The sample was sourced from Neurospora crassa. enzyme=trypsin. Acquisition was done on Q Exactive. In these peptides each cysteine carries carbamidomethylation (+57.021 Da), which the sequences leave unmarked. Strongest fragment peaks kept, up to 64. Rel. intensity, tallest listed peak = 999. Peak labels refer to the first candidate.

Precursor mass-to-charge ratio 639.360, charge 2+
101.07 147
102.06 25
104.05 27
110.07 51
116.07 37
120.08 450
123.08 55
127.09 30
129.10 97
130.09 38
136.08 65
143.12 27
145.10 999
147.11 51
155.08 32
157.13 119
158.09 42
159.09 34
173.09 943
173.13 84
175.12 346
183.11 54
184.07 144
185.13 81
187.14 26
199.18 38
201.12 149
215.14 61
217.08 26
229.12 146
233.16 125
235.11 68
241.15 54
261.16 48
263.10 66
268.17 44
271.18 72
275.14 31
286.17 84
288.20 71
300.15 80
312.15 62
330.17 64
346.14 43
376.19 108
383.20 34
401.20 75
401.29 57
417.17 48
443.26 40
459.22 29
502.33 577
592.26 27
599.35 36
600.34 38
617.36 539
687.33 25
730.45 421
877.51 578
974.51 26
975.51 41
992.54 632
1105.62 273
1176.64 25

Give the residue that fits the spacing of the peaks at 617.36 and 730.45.
Measured gap 113.09 versus residue mass 113.08: a match to leucine or isoleucine (L/I).

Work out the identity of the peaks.
175.12 [y1 +R], 288.20 [y2 +I], 401.29 [y3 +L], 502.33 [y4 +T], 617.36 [y5 +D], 730.45 [y6 +I], 877.51 [y7 +F], 992.54 [y8 +D], 1105.62 [y9 +L], 173.09 [b2 +TA], 286.17 [b3 +L], 401.20 [b4 +D], 158.09 [y1-NH3], 271.18 [y2-NH3], 599.35 [y5-H2O], 975.51 [y8-NH3], 155.08 [b2-H2O], 268.17 [b3-H2O], 383.20 [b4-H2O], 145.10 [a2], 157.13 [internal-AL-CO], 185.13 [internal-AL], 187.14 [internal-TL-CO], 201.12 [internal-LD-CO], 215.14 [internal-TL], 217.08 [internal-DT], 229.12 [internal-LD], 233.16 [internal-FI-CO], 235.11 [internal-DF-CO], 261.16 [internal-FI], 263.10 [internal-DF], 300.15 [internal-ALD], 312.15 [internal-IDT-H2O], 330.17 [internal-IDT], 376.19 [internal-LDF], 120.08 [immonium F]

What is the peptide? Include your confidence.
TALDFIDTLIR
Confidence: high, 99%

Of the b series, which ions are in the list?
b2, b3 and b4.

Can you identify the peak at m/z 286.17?
The ion b3 gives the peak at m/z 286.17; it corresponds to the first 3 residues (TAL), charge 1+.

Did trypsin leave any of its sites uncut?
No.

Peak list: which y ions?
y1, y2, y3, y4, y5, y6, y7, y8 and y9.